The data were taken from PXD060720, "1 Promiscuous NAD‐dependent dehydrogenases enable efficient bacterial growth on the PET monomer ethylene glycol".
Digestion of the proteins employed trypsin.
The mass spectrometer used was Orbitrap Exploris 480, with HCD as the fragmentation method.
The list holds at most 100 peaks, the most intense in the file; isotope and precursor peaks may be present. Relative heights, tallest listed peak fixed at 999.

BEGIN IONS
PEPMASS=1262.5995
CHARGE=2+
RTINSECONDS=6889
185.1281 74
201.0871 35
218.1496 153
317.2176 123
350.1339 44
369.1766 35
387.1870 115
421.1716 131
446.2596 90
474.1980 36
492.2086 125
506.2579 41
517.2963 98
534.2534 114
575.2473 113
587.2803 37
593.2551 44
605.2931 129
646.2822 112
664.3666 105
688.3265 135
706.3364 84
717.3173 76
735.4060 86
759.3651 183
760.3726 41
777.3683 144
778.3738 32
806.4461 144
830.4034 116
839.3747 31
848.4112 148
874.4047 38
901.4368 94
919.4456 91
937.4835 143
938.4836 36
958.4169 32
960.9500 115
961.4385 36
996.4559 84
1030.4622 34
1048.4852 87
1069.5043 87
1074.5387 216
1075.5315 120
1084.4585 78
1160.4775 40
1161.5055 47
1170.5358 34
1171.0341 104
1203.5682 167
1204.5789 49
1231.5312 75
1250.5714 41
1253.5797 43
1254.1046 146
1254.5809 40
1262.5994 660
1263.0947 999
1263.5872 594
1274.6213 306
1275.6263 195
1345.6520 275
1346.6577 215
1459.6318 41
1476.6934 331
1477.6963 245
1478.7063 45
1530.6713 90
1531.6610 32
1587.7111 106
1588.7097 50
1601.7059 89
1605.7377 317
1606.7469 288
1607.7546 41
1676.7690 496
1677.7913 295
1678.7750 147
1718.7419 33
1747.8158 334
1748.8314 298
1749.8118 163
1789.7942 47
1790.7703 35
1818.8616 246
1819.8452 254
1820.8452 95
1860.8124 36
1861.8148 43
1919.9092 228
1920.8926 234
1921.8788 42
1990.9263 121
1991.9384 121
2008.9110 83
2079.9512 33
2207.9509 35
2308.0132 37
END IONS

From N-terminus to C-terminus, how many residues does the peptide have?
25 residues in total.

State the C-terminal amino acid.
K, lysine.

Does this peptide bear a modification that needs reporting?
No, none.

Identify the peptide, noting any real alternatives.
ALSDFATAAAEMAAEHMAAFAEVAK
Reliability: 0.99
Lower-ranked matches: none

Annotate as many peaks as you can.
218.1496	y2 +AK
317.2176	y3 +V
446.2596	y4 +E
517.2963	y5 +A
664.3666	y6 +F
735.4060	y7 +A
806.4461	y8 +A
937.4835	y9 +M
1074.5387	y10 +H
1203.5682	y11 +E
1274.6213	y12 +A
1345.6520	y13 +A
1476.6934	y14 +M
1605.7377	y15 +E
1676.7690	y16 +A
1747.8158	y17 +A
874.4047	y17^2+
1818.8616	y18 +A
1919.9092	y19 +T
1990.9263	y20 +A
1069.5043	y21^2+ +F
1170.5358	y23^2+ +SD
185.1281	b2 +AL
387.1870	b4 +SD
534.2534	b5 +F
605.2931	b6 +A
706.3364	b7 +T
777.3683	b8 +A
848.4112	b9 +A
919.4456	b10 +A
1048.4852	b11 +E
1250.5714	b13 +MA
1587.7111	b16 +AEH
1718.7419	b17 +M
1789.7942	b18 +A
1860.8124	b19 +A
2207.9509	b22 +FAE
369.1766	b4-H2O
587.2803	b6-H2O
688.3265	b7-H2O
759.3651	b8-H2O
830.4034	b9-H2O
901.4368	b10-H2O
1161.5055	b12-H2O
506.2579	a5
1253.5797	precursor-H2O^2+
1262.5994	precursor^2+
201.0871	internal AE
350.1339	internal SDF
421.1716	internal SDFA
760.3726	b8-H2O M+1
778.3738	b8 M+1
938.4836	y9 M+1
1204.5789	y11 M+1
1263.0947	precursor^2+ M+1
1263.5872	precursor^2+ M+2
1275.6263	y12 M+1
1346.6577	y13 M+1
1477.6963	y14 M+1
1478.7063	y14 M+2
1588.7097	b16 M+1
1606.7469	y15 M+1
1607.7546	y15 M+2
1748.8314	y17 M+1
1861.8148	b19 M+1
1991.9384	y20 M+1

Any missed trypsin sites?
The peptide contains none.

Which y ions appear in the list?
y2, y3, y4, y5, y6, y7, y8, y9, y10, y11, y12, y13, y14, y15, y16, y17, y18, y19, y20, y21 and y23.

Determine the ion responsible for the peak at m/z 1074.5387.
You are looking at y10 at m/z 1074.5387, which corresponds to the last 10 residues (HMAAFAEVAK), charge 1+.